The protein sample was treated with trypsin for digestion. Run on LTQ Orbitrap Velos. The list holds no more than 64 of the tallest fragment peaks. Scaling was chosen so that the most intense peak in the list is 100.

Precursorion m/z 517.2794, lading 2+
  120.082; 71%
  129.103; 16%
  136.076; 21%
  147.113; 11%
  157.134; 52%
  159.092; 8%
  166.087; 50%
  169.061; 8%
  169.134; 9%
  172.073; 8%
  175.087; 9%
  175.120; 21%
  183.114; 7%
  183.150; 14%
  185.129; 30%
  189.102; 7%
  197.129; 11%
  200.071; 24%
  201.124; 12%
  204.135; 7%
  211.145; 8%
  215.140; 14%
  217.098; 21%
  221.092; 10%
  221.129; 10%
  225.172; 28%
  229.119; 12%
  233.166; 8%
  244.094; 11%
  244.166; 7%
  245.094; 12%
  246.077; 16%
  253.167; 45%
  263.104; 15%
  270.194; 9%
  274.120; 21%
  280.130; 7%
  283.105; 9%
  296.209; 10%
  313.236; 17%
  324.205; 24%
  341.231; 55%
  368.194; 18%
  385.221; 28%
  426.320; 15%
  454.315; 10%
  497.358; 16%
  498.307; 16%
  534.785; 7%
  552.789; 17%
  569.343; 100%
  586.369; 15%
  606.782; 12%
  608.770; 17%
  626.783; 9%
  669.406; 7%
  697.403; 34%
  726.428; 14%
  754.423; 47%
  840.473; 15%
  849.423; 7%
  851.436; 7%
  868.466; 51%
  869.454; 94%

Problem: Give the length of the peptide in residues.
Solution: 9 residues in total.

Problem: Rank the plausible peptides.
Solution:
- ALRLDQGNF | 0.99

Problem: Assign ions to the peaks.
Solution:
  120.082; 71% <imm. F>
  129.103; 16% <unassigned>
  136.076; 21% <unassigned>
  147.113; 11% <unassigned>
  157.134; 52% <a2>
  159.092; 8% <unassigned>
  166.087; 50% <y1>
  169.061; 8% <unassigned>
  169.134; 9% <unassigned>
  172.073; 8% <int. GN>
  175.087; 9% <unassigned>
  175.120; 21% <unassigned>
  183.114; 7% <unassigned>
  183.150; 14% <unassigned>
  185.129; 30% <b2>
  189.102; 7% <unassigned>
  197.129; 11% <unassigned>
  200.071; 24% <unassigned>
  201.124; 12% <int. LD-CO>
  204.135; 7% <unassigned>
  211.145; 8% <unassigned>
  215.140; 14% <unassigned>
  217.098; 21% <unassigned>
  221.092; 10% <unassigned>
  221.129; 10% <unassigned>
  225.172; 28% <unassigned>
  229.119; 12% <int. LD>
  233.166; 8% <unassigned>
  244.094; 11% <int. DQ>
  244.166; 7% <unassigned>
  245.094; 12% <unassigned>
  246.077; 16% <unassigned>
  253.167; 45% <unassigned>
  263.104; 15% <y2-NH3>
  270.194; 9% <int. LR>
  274.120; 21% <unassigned>
  280.130; 7% <y2>
  283.105; 9% <unassigned>
  296.209; 10% <unassigned>
  313.236; 17% <a3>
  324.205; 24% <b3-NH3>
  341.231; 55% <b3>
  368.194; 18% <unassigned>
  385.221; 28% <int. RLD>
  426.320; 15% <a4>
  454.315; 10% <b4>
  497.358; 16% <unassigned>
  498.307; 16% <int. LRLD>
  534.785; 7% <unassigned>
  552.789; 17% <unassigned>
  569.343; 100% <b5>
  586.369; 15% <unassigned>
  606.782; 12% <unassigned>
  608.770; 17% <unassigned>
  626.783; 9% <unassigned>
  669.406; 7% <a6>
  697.403; 34% <b6>
  726.428; 14% <a7>
  754.423; 47% <b7>
  840.473; 15% <a8>
  849.423; 7% <y7>
  851.436; 7% <b8-NH3>
  868.466; 51% <b8>
  869.454; 94% <unassigned>

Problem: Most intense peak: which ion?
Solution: The signal at m/z 569.343 is annotated b5: the first 5 residues (ALRLD), charge 1+.

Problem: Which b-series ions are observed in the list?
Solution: b2, b3, b4, b5, b6, b7 and b8.

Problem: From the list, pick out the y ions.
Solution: y1, y2 and y7.

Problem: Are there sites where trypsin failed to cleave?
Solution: The sequence shows 1: after R3.